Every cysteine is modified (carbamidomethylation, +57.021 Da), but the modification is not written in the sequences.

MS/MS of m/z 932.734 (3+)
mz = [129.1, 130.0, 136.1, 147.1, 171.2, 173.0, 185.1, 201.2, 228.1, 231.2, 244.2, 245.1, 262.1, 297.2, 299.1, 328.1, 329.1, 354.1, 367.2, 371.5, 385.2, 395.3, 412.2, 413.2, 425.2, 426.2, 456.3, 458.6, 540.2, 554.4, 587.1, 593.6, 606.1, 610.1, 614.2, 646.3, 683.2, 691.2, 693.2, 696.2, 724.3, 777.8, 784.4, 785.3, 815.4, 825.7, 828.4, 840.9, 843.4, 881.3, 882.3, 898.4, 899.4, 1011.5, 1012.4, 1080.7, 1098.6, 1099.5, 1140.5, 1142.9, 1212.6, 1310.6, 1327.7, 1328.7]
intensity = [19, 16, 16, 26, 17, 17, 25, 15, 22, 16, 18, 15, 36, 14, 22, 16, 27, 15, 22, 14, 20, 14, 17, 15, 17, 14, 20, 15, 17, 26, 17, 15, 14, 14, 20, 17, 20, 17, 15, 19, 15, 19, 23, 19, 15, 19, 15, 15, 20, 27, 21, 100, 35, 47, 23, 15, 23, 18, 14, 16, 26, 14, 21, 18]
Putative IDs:
#1 GGITTGDIS[Phospho]EEETVDNSINTEEYDK (40%)
#2 GGITT[Phospho]GDISEEETVDNSINTEEYDK (30%)
#3 GGIT[Phospho]TGDISEEETVDNSINTEEYDK (15%)
#4 GGITTGDISEEET[Phospho]VDNSINTEEYDK (10%)
The fragments leave the site open.
Organism: Saccharomyces cerevisiae | Precursor neutral mass: 2795.180 Da
Explained peaks for the leading candidate:
* 147.1 = y1
* 262.1 = y2
* 425.2 = y3
* 554.4 = y4
* 683.2 = y5
* 898.4 = y7
* 1011.5 = y8
* 1098.6 = y9
* 1212.6 = y10
* 1327.7 = y11
* 228.1 = b3
* 329.1 = b4
* 1140.5 = b11
* 129.1 = y1-H2O
* 881.3 = y7-NH3
* 1310.6 = y11-NH3
* 412.2 = b5-H2O
* 840.9 = b16-H2O++
* 244.2 = y2-H2O or b6++
* 784.4 = y6 or b9-H3PO4
* 136.1 = immonium Y
* 899.4 = y7 M+1
* 1012.4 = y8 M+1
* 1099.5 = y9 M+1
* 1328.7 = y11 M+1

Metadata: Sample from Saccharomyces cerevisiae. The enzyme used for digestion was trypsin. These spectra were measured on Orbitrap Fusion Lumos. Fragment masses are of low resolution, good to about 0.5 m/z.